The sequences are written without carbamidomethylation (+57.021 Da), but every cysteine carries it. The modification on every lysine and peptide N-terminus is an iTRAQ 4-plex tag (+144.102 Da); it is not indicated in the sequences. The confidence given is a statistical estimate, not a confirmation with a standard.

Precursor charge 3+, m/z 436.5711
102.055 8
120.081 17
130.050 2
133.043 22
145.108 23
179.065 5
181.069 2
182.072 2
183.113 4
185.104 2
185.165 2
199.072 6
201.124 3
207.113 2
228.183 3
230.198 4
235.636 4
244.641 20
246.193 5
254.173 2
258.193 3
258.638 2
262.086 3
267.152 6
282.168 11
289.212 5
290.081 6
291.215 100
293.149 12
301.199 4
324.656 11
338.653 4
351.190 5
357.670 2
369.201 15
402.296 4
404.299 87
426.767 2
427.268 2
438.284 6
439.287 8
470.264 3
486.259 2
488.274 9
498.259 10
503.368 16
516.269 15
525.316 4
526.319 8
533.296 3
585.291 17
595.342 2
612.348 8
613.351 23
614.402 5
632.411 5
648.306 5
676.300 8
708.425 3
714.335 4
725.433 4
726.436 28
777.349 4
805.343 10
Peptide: HSFCEVLK
Certainty: secure, 99%
Other contenders: none in contention
Mods: only the fixed ones | Calculated monoisotopic mass: 1306.6947 Da | Backbone bonds with an ion: 7 of 7 | Source protein: NADH-ubiquinone oxidoreductase 75 kDa subunit, mitochondrial (Ndufs1, Q91VD9) | Position in protein: 460-467 | Taxon: Mus musculus | Observed mass: 1306.691 Da | Order taken from the database: none
Fragment assignments: imm E (102.055), imm F (120.081), imm C(cam) (133.043), cleaved tag (145.108), b2(2+) (185.104), a1 (254.173), b3(2+) (258.638), internal CE-28 (262.086), b1 (282.168), internal CE (290.081), y1 (291.215), b4(2+) (338.653), b2-18 (351.190), b2 (369.201), y2 (404.299), a3 (488.274), b3-18 (498.259), y3 (503.368), b3 (516.269), y4-18 (614.402), y4 (632.411), a4 (648.306), b4 (676.300), a5 (777.349), b5 (805.343)

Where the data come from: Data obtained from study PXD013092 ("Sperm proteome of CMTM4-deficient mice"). Derived from Mus musculus. Sample details: material: sperm; itraq mix: Cmtm4 knockout and wild type. Proteolytic enzyme: trypsin. The mass spectrometer used for acquisition was Q Exactive.